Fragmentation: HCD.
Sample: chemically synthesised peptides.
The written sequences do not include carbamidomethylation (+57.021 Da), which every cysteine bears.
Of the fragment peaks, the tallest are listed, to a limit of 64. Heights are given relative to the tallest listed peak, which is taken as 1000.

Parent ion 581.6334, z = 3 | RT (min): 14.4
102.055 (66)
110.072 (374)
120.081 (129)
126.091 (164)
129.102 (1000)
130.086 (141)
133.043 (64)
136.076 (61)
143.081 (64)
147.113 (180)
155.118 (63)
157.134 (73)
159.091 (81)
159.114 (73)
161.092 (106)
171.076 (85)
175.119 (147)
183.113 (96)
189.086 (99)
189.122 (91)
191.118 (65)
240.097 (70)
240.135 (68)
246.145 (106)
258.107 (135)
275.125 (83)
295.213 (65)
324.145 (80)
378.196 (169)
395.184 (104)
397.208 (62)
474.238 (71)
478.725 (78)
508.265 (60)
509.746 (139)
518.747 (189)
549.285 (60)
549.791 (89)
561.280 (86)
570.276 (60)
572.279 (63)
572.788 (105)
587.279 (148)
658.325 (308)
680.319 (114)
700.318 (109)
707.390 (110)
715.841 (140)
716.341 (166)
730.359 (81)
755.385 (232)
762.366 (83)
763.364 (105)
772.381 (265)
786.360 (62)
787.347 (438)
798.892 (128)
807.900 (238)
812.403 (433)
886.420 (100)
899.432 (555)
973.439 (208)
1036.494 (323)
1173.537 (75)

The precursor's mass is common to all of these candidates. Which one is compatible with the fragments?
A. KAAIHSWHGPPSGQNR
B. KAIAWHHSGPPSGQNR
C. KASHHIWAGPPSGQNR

Answer: B (KAIAWHHSGPPSGQNR).

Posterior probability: 0.99
Labelled peaks:
mz,ion
899.432,y9
812.403,y8
110.072,immonium H
1036.494,y10
658.325,y6
772.381,y14++
807.900,y15++
755.385,y7
518.747,y10++
378.196,y7++
716.341,y13++ isotope
587.279,y11++
175.119,y1
715.841,y13++
509.746,y10-H2O++
798.892,y15-H2O++
680.319,y12++
707.390,b6
763.364,y14-H2O++
395.184,int(AWH)
183.113,b2-NH3
561.280,y5
275.125,int(HH)
159.091,immonium W
324.145,int(WH)
1173.537,y11
474.238,y4
295.213,b3-H2O
508.265,int(IAWH)